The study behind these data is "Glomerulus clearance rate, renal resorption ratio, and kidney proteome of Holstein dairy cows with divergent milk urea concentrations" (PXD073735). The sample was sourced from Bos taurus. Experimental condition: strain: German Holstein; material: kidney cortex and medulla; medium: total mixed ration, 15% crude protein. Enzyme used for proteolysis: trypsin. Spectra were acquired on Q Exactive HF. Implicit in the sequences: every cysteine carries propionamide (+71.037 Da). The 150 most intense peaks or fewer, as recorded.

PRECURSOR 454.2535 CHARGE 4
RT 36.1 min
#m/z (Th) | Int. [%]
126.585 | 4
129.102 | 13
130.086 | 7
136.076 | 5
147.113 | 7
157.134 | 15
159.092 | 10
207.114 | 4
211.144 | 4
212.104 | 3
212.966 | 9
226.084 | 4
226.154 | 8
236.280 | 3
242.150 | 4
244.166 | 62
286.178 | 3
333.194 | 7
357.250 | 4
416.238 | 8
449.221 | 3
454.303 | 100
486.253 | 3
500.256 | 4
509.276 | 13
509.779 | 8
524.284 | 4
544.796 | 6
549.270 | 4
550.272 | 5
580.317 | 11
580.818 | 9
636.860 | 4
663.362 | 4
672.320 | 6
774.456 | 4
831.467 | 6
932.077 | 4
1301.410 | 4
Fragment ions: 147.113 -> y1, 774.456 -> y7, 831.467 -> y8, 416.238 -> y8²⁺, 509.276 -> y9²⁺, 544.796 -> y10²⁺, 580.317 -> y11²⁺, 636.860 -> y12²⁺, 129.102 -> y1-H2O, 130.086 -> y1-NH3, 663.362 -> y13-H2O²⁺, 524.284 -> b6-H2O, 157.134 -> a2, 159.092 -> immonium W, 509.779 -> y9²⁺ iso1, 580.818 -> y11²⁺ iso1
Putative peptide: ALQASALAAWGGKAENKK - 0.90
Modified residues: none | Elemental formula: C80H132N24O24 | Theoretical neutral mass: 1812.9846 Da | Precursor error: +0.1 ppm | Matched intensity: 33% | Cleavages seen: 7 of 17 | Protein match: Fructose-bisphosphate aldolase B (ALDOB, Q3T0S5) | Species: Bos taurus | Observed mass: 1812.985 Da | Stretches of unproven order: A1-A6, G12-K17